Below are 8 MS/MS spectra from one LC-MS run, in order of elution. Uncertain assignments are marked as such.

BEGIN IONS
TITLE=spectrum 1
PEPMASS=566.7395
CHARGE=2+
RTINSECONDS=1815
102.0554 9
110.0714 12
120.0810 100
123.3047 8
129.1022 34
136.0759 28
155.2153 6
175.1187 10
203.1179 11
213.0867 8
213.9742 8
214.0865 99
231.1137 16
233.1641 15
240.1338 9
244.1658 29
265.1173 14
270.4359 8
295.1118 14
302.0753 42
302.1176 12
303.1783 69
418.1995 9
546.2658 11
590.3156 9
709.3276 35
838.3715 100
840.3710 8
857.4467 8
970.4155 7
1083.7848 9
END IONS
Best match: FM(ox)EYQN(deam)QR
P(correct): 0.98
Alternative assignments: none close
Mass error: -0.9 ppm
Explained intensity: 52%
Order taken from the database: F1-M2, Q5-N6
Interpreted peaks:
102.0554 immonium E
120.0810 immonium F
136.0759 immonium Y
175.1187 y1
231.1137 b2-CH4SO
295.1118 b2
303.1783 y2
546.2658 y4
709.3276 y5
838.3715 y6

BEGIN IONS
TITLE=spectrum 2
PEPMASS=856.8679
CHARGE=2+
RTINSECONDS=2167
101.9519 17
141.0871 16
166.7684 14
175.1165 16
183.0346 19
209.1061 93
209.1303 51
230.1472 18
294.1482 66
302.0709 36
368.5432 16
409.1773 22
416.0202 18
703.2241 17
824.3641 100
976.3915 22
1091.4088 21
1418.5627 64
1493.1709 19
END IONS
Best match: RQEESAC(cam)DDLVDM(ox)K picked at isotope +1
P(correct): 0.90
Alternative assignments: none close
Explained intensity: 36%
Order taken from the database: R1-D8, L10-V11, M13-K14
Interpreted peaks:
294.1482 y2
409.1773 y3
824.3641 parent-CH4SO^2
976.3915 b8
1091.4088 b9

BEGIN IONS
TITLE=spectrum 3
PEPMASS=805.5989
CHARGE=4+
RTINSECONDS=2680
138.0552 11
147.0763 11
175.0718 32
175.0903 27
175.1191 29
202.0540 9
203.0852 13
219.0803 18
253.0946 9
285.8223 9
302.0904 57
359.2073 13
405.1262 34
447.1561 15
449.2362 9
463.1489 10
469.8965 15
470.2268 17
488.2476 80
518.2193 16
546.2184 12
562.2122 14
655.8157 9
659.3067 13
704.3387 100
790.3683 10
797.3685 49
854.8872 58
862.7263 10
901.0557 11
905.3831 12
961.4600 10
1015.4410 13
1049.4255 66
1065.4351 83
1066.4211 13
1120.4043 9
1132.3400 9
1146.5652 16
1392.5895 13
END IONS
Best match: SSDDLDFC(cam)NDKNVDGEPPNSDRPASSSHR picked at isotope +1
P(correct): 0.85
Alternative assignments: none close
Explained intensity: 44%
Order taken from the database: F7-K11, N12-V13, G15-E16, P18-D21, R22-H28
Interpreted peaks:
147.0763 a2
175.0718 b2
175.1191 y1
405.1262 b4
449.2362 y8^2
469.8965 y13^3
470.2268 y13^3 isotope
518.2193 b5
655.8157 y12^2
704.3387 y13^2
797.3685 y15^2
854.8872 y16^2
862.7263 y23^3
901.0557 y24^3
961.4600 y18^2
1015.4410 b28^3

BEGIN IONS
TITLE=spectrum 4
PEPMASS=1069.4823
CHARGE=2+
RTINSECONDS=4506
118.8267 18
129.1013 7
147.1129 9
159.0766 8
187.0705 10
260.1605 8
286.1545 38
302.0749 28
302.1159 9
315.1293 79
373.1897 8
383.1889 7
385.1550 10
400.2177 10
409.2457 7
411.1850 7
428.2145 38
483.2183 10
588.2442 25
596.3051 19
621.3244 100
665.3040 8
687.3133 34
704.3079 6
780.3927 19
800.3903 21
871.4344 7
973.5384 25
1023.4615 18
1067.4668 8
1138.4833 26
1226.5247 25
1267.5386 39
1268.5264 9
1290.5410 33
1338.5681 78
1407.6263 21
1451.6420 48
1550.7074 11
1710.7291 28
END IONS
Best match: N(deam)AQLC(cam)VLAEDC(cam)NQPDYVK
P(correct): 0.95
Alternative assignments: none close
Mass error: +2.1 ppm
Explained intensity: 67%
Order taken from the database: N1-A2, C11-Q13, P14-D15, Y16-V17
Interpreted peaks:
129.1013 y1-H2O
147.1129 y1
159.0766 a2
187.0705 b2
315.1293 b3
373.1897 internal-LC(cam)V
400.2177 a4
409.2457 y3
411.1850 b4-NH3
428.2145 b4
588.2442 b5
621.3244 y5
687.3133 b6
800.3903 b7
871.4344 b8
1023.4615 y8
1138.4833 y9
1267.5386 y10
1338.5681 y11
1451.6420 y12
1550.7074 y13
1710.7291 y14

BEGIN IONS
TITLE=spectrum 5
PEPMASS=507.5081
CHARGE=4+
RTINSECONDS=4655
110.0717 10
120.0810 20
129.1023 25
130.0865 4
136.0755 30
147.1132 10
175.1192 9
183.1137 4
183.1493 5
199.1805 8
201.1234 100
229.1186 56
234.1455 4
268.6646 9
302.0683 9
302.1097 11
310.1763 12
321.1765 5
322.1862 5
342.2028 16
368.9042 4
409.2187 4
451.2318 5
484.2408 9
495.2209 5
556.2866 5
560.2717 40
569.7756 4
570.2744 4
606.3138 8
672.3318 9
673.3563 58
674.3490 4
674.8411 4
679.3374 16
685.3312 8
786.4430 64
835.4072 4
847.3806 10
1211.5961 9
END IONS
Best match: ALHELDPLYKDFTYSSK
P(correct): 0.99
Alternative assignments: none close
Mass error: -0.7 ppm
Explained intensity: 27%
Peptide ends: one end was not made by the enzyme
Order taken from the database: A1-H3, L5-D6, P7-L8, Y9-K10, D11-T13
Interpreted peaks:
110.0717 immonium H
120.0810 immonium F
129.1023 y1-H2O
130.0865 y1-NH3
136.0755 immonium Y
147.1132 y1
234.1455 y2
321.1765 y3
322.1862 b3
451.2318 b4
484.2408 y4
495.2209 internal-HELD
569.7756 y9^2
570.2744 y9^2 isotope
674.8411 y11^2
679.3374 b6
847.3806 y7

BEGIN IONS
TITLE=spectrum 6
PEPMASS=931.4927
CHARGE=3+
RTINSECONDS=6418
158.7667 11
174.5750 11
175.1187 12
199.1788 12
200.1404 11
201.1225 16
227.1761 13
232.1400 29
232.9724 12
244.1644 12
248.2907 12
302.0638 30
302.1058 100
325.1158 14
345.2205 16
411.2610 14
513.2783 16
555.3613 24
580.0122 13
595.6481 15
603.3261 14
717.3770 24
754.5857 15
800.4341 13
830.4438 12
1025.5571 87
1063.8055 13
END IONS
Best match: LLATLQHVLC(cam)TSLDNSPQMNPIIGR picked at isotope +1
P(correct): 0.90
Alternative assignments: none close
Explained intensity: 39%
Order taken from the database: A3-S16, P17-Q18, M19-N20, P21-I22
Interpreted peaks:
175.1187 y1
199.1788 a2
227.1761 b2
232.1400 y2
345.2205 y3
513.2783 y9^2
555.3613 y5
800.4341 y7
1025.5571 y9

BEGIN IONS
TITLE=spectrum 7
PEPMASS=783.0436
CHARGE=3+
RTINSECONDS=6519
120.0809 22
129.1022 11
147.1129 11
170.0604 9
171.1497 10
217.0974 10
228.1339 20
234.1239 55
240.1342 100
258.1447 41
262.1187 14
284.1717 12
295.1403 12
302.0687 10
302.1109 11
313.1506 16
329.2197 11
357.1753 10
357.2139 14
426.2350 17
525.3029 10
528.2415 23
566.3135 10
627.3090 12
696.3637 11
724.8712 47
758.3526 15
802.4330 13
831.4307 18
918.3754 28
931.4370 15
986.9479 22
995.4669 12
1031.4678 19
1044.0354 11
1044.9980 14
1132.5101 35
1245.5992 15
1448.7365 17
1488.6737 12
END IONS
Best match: GTVVQMELNELTLC(cam)MVDEHK picked at isotope +1
P(correct): 0.99
Alternative assignments: none close
Explained intensity: 58%
Order taken from the database: G1-V3, M6-L8, N9-E10, D17-E18
Interpreted peaks:
129.1022 y1-H2O
147.1129 y1
228.1339 internal-VQ
240.1342 b3-H2O
258.1447 b3
284.1717 y2
329.2197 a4
357.1753 internal-ELN
357.2139 b4
528.2415 y4
627.3090 y5
758.3526 y6
918.3754 y7
931.4370 y15^2
986.9479 y16-NH3^2
995.4669 y16^2
1031.4678 y8
1044.9980 y17^2
1132.5101 y9
1245.5992 y10
1488.6737 y12

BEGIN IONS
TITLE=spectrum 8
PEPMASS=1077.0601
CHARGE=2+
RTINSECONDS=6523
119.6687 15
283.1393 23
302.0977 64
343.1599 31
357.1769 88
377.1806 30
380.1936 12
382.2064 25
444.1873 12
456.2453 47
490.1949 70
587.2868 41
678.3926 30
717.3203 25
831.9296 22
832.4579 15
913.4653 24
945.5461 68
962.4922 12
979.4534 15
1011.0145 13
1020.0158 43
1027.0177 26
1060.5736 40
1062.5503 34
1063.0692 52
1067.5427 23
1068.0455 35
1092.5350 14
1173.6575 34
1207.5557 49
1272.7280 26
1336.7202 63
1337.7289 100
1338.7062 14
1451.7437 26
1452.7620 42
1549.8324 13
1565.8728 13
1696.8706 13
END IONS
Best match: LDQVMLDPYGNYVIQAALK picked at isotope +2
P(correct): 0.65
Alternative assignments: LDQVMLDPYGN(deam)YVIQAALK picked at isotope +1 [0.10]
The 1 Da shift has two readings: isotope or deamidation.
Interpreted peaks for the leading candidate:
343.1599 internal-DQV
357.1769 b3
377.1806 internal-NYV
456.2453 b4
587.2868 b5
1011.0145 y18-NH3^2
1067.5427 parent-NH3^2
1068.0455 parent-NH3^2 isotope
1336.7202 y12
1337.7289 y12 isotope
1451.7437 y13

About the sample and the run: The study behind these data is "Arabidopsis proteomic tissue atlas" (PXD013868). Sample origin: Arabidopsis thaliana. Sample details: strain: Columbia-0; genotype: wild type. For digestion, trypsin was used. Recorded with HCD fragmentation (instrument: Q Exactive HF).